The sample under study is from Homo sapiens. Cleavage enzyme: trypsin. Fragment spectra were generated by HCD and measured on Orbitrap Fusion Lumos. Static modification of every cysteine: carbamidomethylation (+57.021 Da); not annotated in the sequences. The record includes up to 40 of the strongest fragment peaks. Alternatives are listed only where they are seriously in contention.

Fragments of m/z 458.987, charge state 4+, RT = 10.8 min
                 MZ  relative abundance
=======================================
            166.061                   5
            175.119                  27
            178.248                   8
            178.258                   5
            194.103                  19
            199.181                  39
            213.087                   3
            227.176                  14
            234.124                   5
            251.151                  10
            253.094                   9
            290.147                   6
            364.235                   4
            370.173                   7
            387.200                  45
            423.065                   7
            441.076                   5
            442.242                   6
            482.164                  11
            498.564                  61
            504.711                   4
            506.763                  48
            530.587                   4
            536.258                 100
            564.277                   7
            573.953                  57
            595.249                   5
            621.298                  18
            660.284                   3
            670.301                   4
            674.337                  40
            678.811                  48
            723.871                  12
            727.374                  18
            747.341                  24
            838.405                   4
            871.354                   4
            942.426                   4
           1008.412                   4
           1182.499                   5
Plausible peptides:
* LMIYEVSNRPSGVPDR (very likely, 90%)
Chemical formula: C79H129N23O25S
Calculated monoisotopic mass: 1831.9251 Da
Intensity explained: 34%
Bond coverage: 7 of 15
Taxon: Homo sapiens
Observed mass: 1831.919 Da
Order not fixed by the main ion series: M2-N8, P10-G12
Fragment ions: y1 at 175.12; y3(2+) at 194.10; y2 at 290.15; y3-17 at 370.17; y3 at 387.20; y8(2+) at 442.24; y15(3+) at 573.95; b12(2+) at 674.34; b13(2+) at 723.87; y7 at 727.37